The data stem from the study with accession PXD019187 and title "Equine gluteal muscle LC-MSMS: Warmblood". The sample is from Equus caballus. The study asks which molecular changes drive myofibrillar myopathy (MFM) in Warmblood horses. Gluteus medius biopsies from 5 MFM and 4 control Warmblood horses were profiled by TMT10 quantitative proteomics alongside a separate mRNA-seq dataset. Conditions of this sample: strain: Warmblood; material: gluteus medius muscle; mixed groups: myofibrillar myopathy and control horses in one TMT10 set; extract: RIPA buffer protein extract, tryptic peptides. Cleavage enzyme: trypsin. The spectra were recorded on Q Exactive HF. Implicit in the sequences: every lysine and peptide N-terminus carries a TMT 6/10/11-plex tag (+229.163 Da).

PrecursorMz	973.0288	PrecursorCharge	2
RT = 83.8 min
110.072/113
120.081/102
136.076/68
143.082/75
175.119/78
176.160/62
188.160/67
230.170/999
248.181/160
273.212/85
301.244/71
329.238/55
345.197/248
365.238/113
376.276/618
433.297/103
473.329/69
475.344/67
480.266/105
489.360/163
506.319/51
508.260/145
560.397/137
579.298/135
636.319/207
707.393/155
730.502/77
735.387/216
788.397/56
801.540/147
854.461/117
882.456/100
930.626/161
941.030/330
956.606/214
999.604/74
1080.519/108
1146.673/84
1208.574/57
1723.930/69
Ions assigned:
376.276	y1
489.360	y2
560.397	y3
730.502	y5
801.540	y6
345.197	b1
508.260	b2
579.298	b3
636.319	b4
735.387	b5
882.456	b6
999.604	y8-CH4SO
1146.673	y9-CH4SO
1080.519	b8-CH4SO
1208.574	b10-CH4SO
480.266	a2
707.393	a5
854.461	a6
941.030	precursor-CH4SO²⁺
120.081	imm F
136.076	imm Y
230.170	whole tag
Call: DYAGVFM(ox)DAGLALK
Reliability: 99%
Calculated mass: 1944.0432 Da
Error: -0.1 ppm
Intensity explained: 72%
Bond coverage: 11 of 13
From protein: Complement C3 (C3, A0A9L0RG95)
Residues: 706-719
Taxon: Equus caballus
Residues whose order the peaks leave open: M7-D8, G10-L11